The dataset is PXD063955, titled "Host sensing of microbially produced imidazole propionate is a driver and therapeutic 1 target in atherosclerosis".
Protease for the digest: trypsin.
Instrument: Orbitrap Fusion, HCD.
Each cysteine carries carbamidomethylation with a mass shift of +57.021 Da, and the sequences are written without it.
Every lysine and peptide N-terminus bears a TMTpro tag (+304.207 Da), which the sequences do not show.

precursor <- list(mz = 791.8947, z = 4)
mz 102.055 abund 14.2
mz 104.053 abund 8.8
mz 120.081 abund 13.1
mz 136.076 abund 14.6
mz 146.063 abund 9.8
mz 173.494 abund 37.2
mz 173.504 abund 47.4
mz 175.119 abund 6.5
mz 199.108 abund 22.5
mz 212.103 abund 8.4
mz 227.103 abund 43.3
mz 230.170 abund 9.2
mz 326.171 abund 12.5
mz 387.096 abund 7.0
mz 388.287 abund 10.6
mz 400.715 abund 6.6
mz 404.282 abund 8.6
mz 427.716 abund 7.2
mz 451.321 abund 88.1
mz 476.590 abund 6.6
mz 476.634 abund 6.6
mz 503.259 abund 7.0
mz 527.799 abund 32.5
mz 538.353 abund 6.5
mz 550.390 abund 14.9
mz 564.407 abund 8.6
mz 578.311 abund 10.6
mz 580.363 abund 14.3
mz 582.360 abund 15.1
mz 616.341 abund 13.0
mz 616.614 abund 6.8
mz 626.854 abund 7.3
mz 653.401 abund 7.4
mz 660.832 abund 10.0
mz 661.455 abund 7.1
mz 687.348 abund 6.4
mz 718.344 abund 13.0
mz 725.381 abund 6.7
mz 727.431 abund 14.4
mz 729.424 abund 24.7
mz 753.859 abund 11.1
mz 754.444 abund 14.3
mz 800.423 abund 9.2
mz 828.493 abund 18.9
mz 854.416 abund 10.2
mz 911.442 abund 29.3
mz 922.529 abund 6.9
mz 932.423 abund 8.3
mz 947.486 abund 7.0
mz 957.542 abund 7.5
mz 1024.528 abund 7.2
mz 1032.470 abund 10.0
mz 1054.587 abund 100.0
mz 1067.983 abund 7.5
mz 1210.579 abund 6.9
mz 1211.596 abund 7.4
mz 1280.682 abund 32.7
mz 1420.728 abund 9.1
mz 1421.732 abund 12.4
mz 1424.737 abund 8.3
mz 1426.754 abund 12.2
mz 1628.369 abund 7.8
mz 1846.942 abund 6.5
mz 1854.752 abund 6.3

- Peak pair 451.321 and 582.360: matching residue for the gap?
  Delta = 131.039; match: methionine (M) (residue mass 131.040).

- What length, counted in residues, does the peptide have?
  Residue count: 23.

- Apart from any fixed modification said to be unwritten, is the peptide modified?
  No, there is none to report.

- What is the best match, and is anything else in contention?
  GSVHDFPEFDANQDAEALYTAMK
Probability: 99%

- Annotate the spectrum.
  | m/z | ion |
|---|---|
| 451.321 | y_1 |
| 582.360 | y_2 |
| 653.401 | y_3 |
| 754.444 | y_4 |
| 800.423 | b_5 |
| 400.715 | b_5++ |
| 947.486 | b_6 |
| 660.832 | b_9++ |
| 718.344 | b_10++ |
| 753.859 | b_11++ |
| 932.423 | b_14++ |
| 1032.470 | b_16++ |
| 1067.983 | b_17++ |
| 102.055 | imm E |
| 104.053 | imm M |
| 120.081 | imm F |
| 136.076 | imm Y |